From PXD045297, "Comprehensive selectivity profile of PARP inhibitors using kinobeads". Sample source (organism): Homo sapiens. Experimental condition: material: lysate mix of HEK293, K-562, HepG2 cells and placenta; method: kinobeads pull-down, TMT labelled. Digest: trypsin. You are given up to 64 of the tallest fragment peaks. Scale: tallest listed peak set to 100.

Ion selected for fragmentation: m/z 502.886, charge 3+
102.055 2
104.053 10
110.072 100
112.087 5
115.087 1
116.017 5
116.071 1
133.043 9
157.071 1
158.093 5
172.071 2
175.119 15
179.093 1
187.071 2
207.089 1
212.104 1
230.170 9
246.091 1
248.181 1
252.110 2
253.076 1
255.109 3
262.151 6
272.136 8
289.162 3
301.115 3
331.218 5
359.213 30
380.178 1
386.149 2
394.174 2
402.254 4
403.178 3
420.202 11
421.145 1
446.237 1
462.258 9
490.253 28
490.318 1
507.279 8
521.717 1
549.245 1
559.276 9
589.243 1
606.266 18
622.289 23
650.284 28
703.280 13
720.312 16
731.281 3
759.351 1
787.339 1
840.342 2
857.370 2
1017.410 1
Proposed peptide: [TMT6plex]-EMC[Carbamidomethyl]HNGEMNR, confident, 99%
Formula: C55[13C]4H96N19[15N]O20S3 | Bond coverage: 9 of 9 | Precursor neutral mass: 1505.636 Da | Cleavage: one end was not made by the enzyme
What each peak is: E immonium = 102.055 | M immonium = 104.053 | H immonium = 110.072 | R-NH3 immonium = 112.087 | C(cam) immonium = 133.043 | y1-NH3+ = 158.093 | internal-NG = 172.071 | y1+ = 175.119 | internal-GE = 187.071 | tag ion = 230.170 | internal-MN = 246.091 | internal-HN = 252.110 | y2-NH3+ = 272.136 | y2+ = 289.162 | internal-NGE = 301.115 | a1+ = 331.218 | b1+ = 359.213 | b4++ = 394.174 | y3-NH3+ = 403.178 | y3+ = 420.202 | a2+ = 462.258 | b2+ = 490.253 | y4+ = 549.245 | y5-NH3+ = 589.243 | y5+ = 606.266 | a3+ = 622.289 | b3+ = 650.284 | y6-NH3+ = 703.280 | y6+ = 720.312 | a4+ = 759.351 | b4+ = 787.339 | y7-NH3+ = 840.342 | y7+ = 857.370